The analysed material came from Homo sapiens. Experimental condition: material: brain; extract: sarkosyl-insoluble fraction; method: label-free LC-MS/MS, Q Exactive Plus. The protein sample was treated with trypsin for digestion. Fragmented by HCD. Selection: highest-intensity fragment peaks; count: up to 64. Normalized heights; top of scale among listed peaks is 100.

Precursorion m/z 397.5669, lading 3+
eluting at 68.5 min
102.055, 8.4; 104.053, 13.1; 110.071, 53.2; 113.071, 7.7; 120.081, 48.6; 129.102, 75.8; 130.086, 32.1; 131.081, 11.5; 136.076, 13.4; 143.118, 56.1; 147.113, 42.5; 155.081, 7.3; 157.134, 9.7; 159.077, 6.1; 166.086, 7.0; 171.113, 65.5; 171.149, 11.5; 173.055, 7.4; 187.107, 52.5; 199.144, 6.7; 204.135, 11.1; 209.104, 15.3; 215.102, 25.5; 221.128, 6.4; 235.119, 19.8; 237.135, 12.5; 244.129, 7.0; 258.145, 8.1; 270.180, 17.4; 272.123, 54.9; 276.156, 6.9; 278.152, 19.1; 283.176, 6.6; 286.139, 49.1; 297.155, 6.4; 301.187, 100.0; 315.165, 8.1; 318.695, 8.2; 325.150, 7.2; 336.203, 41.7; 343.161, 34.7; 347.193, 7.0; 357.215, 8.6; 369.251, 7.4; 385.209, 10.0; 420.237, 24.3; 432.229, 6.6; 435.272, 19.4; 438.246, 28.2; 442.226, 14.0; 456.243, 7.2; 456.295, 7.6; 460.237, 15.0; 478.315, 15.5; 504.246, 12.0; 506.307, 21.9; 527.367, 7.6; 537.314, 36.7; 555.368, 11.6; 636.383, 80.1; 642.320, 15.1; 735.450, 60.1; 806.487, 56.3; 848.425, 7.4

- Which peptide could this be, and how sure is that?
  LGDVAVVVHPGK [0.99]

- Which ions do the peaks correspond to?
  110.071 = imm. H | 129.102 = y1-H2O | 130.086 = y1-NH3 | 143.118 = a2 | 147.113 = y1 | 155.081 = internal PG | 171.113 = b2 | 171.149 = internal VV-CO | 173.055 = internal GD | 187.107 = y2-NH3 | 199.144 = internal VV | 204.135 = y2 | 215.102 = internal DV | 235.119 = internal HP | 237.135 = internal VH | 258.145 = a3 | 270.180 = internal VAV | 272.123 = internal GDV | 283.176 = y3-H2O | 286.139 = b3 | 301.187 = y3 | 318.695 = y6²⁺ | 336.203 = internal VVH | 343.161 = internal GDVA | 357.215 = a4 | 369.251 = internal VAVV | 385.209 = b4 | 420.237 = y4-H2O | 435.272 = internal VVVH | 438.246 = y4 | 456.243 = b5 | 537.314 = y5 | 636.383 = y6 | 735.450 = y7 | 806.487 = y8

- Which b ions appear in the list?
  b2, b3, b4 and b5.